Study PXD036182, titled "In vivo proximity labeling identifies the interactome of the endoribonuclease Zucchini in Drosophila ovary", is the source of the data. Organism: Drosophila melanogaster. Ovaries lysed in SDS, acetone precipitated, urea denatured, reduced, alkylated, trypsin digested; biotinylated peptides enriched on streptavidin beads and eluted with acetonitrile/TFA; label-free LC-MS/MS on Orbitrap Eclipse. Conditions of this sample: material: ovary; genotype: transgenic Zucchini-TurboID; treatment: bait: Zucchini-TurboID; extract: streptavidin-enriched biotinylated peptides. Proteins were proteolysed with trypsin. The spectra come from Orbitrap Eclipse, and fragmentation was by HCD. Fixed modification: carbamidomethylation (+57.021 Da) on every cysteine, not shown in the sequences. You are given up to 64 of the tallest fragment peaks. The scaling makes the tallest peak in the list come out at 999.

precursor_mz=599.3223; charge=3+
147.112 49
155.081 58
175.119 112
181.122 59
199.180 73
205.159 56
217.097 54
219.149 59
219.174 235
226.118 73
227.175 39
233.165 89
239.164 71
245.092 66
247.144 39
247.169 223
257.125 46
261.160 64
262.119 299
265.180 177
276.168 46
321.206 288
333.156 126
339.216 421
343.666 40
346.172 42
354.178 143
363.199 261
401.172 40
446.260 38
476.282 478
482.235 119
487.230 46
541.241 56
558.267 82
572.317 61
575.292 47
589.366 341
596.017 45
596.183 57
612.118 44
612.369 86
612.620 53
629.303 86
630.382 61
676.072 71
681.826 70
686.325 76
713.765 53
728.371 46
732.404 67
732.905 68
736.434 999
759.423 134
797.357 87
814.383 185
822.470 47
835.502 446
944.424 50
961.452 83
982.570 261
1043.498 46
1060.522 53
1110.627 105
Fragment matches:
175.119 → y1
276.168 → y2
363.199 → y3
476.282 → y4
589.366 → y5
736.434 → y6
835.502 → y7
982.570 → y8
1110.627 → y9
732.404 → y13^2+
262.119 → b2
333.156 → b3
487.230 → b5
558.267 → b6
686.325 → b7
814.383 → b8
961.452 → b9
1060.522 → b10
346.172 → y3-NH3
245.092 → b2-NH3
541.241 → b6-NH3
797.357 → b8-NH3
944.424 → b9-NH3
1043.498 → b10-NH3
155.081 → int PG
199.180 → int LL-CO
219.149 → int FV-CO
226.118 → int APG
227.175 → int LL
233.165 → int FL-CO
247.144 → int FV
257.125 → int QQ
261.160 → int FL
354.178 → int PGAQ
482.235 → int PGAQQ
629.303 → int PGAQQF
732.905 → y13^2+ isotope
Potential peptides: {"FNAPGAQQFVFLLSTR": 0.99}
Mods: none | Molecular formula: C84H126N22O22 | Matched intensity: 67% | Cleavages seen: 13 of 15 | Observed mass: 1794.945 Da | Order not fixed by the main ion series: F1-N2, P4-G5